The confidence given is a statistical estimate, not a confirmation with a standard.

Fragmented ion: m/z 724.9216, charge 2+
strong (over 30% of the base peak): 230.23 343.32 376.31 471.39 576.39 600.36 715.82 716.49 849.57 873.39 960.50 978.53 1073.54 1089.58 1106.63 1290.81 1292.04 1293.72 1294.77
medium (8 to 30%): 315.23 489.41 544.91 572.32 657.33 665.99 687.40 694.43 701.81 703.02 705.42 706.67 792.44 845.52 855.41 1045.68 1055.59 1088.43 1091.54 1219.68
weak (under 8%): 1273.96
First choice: [+229.1629]-LQEGSESLK[+229.1629], almost certain
Modifications: a TMT 6/10/11-plex tag on the N-terminus and a TMT 6/10/11-plex tag on K9
Formula: C57[13C]8H111N13[15N]2O21
Share of listed intensity explained: 64%
Protein match: Signal transducer and activator of transcription 2 (Stat2, Q9WVL2)
Location: 350-358
Precursor neutral mass: 1447.829 Da
Stretches of unproven order: none
Annotation: 376.31 = y1; 489.41 = y2; 576.39 = y3; 705.42 = y4; 792.44 = y5; 849.57 = y6; 978.53 = y7; 1106.63 = y8; 343.32 = b1; 600.36 = b3; 657.33 = b4; 873.39 = b6; 960.50 = b7; 1073.54 = b8; 687.40 = y4-18; 1089.58 = y8-17; 544.91 = y8-18^2; 855.41 = b6-18; 1055.59 = b8-18; 315.23 = a1; 572.32 = a3; 471.39 = b2 or y2-18; 715.82 = precursor-18^2

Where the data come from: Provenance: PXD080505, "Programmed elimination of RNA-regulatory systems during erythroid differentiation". Species listed for the study: Homo sapiens and Mus musculus. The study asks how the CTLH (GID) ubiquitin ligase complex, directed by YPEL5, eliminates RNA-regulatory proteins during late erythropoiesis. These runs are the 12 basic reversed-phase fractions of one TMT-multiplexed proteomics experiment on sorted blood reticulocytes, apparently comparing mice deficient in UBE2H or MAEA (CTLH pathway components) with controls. Sample details: material: sorted blood reticulocytes; method: TMT multiplexed, SPS-MS3 with FAIMS; fraction: BPRP fraction 02. Digest: trypsin. Fragmentation used: CID. Low-resolution MS/MS; allow 0.5 m/z on fragment masses.